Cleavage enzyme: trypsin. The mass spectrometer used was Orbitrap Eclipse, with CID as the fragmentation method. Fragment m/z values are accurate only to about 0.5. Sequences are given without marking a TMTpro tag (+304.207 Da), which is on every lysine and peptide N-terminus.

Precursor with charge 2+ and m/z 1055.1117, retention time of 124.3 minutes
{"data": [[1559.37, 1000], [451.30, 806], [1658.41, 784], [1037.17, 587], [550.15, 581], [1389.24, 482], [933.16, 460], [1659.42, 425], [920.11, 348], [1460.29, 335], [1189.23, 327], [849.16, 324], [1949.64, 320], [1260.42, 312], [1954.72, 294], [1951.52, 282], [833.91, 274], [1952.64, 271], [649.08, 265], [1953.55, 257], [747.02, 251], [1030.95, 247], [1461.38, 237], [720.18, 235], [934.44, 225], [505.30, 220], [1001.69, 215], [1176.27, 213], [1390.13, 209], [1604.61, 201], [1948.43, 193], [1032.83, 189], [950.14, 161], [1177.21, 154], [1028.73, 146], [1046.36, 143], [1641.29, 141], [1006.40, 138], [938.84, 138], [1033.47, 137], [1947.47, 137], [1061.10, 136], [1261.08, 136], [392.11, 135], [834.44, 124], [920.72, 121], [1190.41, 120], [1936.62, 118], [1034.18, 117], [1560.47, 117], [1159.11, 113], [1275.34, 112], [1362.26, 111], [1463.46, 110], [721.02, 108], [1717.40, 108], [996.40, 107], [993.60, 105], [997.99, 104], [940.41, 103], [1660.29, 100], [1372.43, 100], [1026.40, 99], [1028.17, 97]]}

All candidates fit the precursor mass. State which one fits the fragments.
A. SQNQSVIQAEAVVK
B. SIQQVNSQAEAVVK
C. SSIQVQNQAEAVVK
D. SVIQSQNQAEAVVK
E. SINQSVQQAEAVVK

Best fit: E

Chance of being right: 99%
Interpreted peaks: 1559.37: b12 | 451.30: y1 | 1658.41: b13 | 550.15: y2 | 1389.24: b10 | 933.16: b6 | 1659.42: b13 iso1 | 920.11: y6 | 1460.29: b11 | 1189.23: b8 | 849.16: y5 | 1260.42: b9 | 649.08: y3 | 747.02: b4 | 1461.38: b11 iso1 | 720.18: y4 | 1176.27: y8 | 1390.13: b10 iso1 | 1604.61: y12 | 1177.21: y8 iso1 | 1061.10: b7 | 392.11: b1 | 1190.41: b8 iso1 | 1560.47: b12 iso1 | 1275.34: y9 | 721.02: y4 iso1 | 1372.43: b10-NH3